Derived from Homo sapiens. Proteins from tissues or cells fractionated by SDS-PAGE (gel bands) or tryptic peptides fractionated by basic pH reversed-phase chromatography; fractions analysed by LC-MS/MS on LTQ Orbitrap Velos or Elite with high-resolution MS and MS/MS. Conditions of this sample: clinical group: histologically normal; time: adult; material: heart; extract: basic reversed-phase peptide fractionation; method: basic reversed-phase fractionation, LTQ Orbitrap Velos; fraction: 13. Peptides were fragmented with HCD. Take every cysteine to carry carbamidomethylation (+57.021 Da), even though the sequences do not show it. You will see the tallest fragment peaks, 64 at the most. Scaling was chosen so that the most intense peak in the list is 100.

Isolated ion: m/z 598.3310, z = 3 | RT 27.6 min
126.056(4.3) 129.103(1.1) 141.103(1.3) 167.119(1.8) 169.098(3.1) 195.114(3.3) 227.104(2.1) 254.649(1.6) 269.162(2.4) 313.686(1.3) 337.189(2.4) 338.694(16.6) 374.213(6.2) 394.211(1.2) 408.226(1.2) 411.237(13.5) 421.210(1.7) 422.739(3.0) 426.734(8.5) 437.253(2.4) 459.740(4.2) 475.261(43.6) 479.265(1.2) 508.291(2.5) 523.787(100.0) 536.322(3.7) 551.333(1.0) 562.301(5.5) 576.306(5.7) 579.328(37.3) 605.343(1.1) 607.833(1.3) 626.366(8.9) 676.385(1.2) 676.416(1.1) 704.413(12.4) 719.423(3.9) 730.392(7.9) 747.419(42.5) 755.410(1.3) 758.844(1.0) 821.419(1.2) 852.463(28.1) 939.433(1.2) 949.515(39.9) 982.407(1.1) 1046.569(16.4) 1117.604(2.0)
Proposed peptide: [Carbamyl]-PKAAPAPAPPPEPERPK
Probability: 0.99
Also possible: nothing close
Elemental formula: C81H129N23O23
Calculated monoisotopic mass: 1791.9632 Da
Mass error: +4.5 ppm
Bonds covered: 10 of 16
From protein: Myosin light chain 3 (MYL3, P08590)
Species: Homo sapiens
Residues the ladder does not order: P1-K2, P13-K17
What each peak is:
626.366	y_5
313.686	y_5++
755.410	y_6
852.463	y_7
426.734	y_7++
949.515	y_8
475.261	y_8++
1046.569	y_9
523.787	y_9++
1117.604	y_10
607.833	y_11++
269.162	b_2
411.237	b_4
508.291	b_5
254.649	b_5++
579.328	b_6
676.385	b_7
338.694	b_7++
747.419	b_8
374.213	b_8++
422.739	b_9++
129.103	y_1-H2O
394.211	b_4-NH3
562.301	b_6-NH3
730.392	b_8-NH3
551.333	a_6
719.423	a_8
141.103	int(AP-CO)
167.119	int(PP-CO)
169.098	int(AP)
195.114	int(PP)
227.104	int(PE)
337.189	int(APAP)
421.210	int(PPPE)